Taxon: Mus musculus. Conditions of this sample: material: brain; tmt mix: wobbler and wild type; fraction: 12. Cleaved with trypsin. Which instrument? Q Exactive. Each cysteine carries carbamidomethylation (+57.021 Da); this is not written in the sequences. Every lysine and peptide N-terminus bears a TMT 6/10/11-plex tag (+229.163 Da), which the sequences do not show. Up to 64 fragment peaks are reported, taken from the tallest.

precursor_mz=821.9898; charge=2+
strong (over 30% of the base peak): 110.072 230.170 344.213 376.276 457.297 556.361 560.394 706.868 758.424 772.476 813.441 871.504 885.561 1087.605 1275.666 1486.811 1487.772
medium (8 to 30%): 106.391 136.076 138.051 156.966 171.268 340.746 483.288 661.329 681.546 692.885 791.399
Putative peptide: NLVSDIPDLAK
Chance of being right: 0.99
Formula: C68[13C]8H129N15[15N]2O22
Calculated monoisotopic mass: 1641.9707 Da
Mass error: -3.4 ppm
Intensity explained: 53%
From protein: Rho guanine nucleotide exchange factor TIAM1 (Tiam1, Q60610)
Residues: 259-269
Organism: Mus musculus
Neutral mass: 1641.965 Da
Explained peaks: 230.170 intact tag, 344.213 b1, 376.276 y1, 457.297 b2, 556.361 b3, 560.394 y3, 758.424 b5, 772.476 y5, 871.504 b6, 885.561 y6